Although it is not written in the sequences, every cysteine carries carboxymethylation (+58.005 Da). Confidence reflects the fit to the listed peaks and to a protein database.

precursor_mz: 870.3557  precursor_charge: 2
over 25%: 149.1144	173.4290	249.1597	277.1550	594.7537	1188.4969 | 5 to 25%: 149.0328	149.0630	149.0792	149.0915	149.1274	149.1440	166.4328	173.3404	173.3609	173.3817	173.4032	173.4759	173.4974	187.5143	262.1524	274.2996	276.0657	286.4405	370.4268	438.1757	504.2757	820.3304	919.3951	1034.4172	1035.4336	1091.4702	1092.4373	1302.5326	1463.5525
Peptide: LYCNPGDVCYYASR
ID confidence: very high
Next best: none
Mods: only the fixed ones
Calculated monoisotopic mass: 1738.6967 Da
Explained intensity: 54%
Backbone bonds with an ion: 7 of 13
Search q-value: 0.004
Source protein: Collagen alpha-2(IV) chain (Col4a2, P08122)
Organism: Mus musculus
Cleavage: one end was not made by the enzyme
Order not shown by the fragments: L1-Y2, P5-G6, C9-A12, S13-R14
Peak annotations:
* 249.1597 = a2
* 262.1524 = y2
* 276.0657 = CN internal
* 277.1550 = b2
* 438.1757 = b3
* 594.7537 = y10^2
* 820.3304 = y6
* 919.3951 = y7
* 1034.4172 = y8
* 1188.4969 = y10
* 1302.5326 = y11
* 1463.5525 = y12

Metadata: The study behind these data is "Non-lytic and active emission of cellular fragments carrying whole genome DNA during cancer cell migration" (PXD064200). Sample species: Mus musculus. Protein cleavage by trypsin. Spectrometer: Orbitrap Fusion.